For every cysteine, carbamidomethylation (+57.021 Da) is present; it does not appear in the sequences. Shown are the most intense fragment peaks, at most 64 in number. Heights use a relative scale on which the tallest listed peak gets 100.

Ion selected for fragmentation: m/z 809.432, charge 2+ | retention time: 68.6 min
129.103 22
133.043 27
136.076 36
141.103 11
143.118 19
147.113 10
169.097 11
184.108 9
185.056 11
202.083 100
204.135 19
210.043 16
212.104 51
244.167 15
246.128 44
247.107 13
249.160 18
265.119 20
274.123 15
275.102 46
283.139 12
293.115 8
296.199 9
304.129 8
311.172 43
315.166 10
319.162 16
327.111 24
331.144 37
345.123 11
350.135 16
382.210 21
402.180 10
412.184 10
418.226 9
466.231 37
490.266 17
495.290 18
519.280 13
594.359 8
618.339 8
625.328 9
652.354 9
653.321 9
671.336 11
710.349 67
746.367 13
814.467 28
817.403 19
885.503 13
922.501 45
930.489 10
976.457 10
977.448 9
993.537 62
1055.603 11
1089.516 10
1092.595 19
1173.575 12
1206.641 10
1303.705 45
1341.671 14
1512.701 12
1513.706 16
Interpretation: SNLPNVALVGYTNAGK
Assignment confidence: very strong
PTMs: none | Calculated mass: 1616.8522 Da | Intensity explained: 45% | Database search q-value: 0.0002 | Measured neutral mass: 1616.849 Da | Residues whose order the peaks leave open: S1-N2, L8-V9, T12-A14
Assigned peaks: 129.10 (y1-H2O), 136.08 (imm(Y)), 147.11 (y1), 185.06 (b2-NH3), 202.08 (b2), 204.14 (y2), 311.17 (PNV internal), 315.17 (b3), 382.21 (PNVA internal), 490.27 (y5), 495.29 (PNVAL internal), 594.36 (PNVALV internal), 625.33 (b6), 652.35 (y13²⁺), 653.32 (y6), 710.35 (y7), 922.50 (y9), 993.54 (y10), 1092.60 (y11), 1206.64 (y12), 1303.71 (y13)

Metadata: organism=Clostridioides difficile 630. The sample: strain: 630; material: spores; extract: total spore proteins, urea 8 M. Cleaved with trypsin. Instrument: Q Exactive HF (fragmentation by HCD).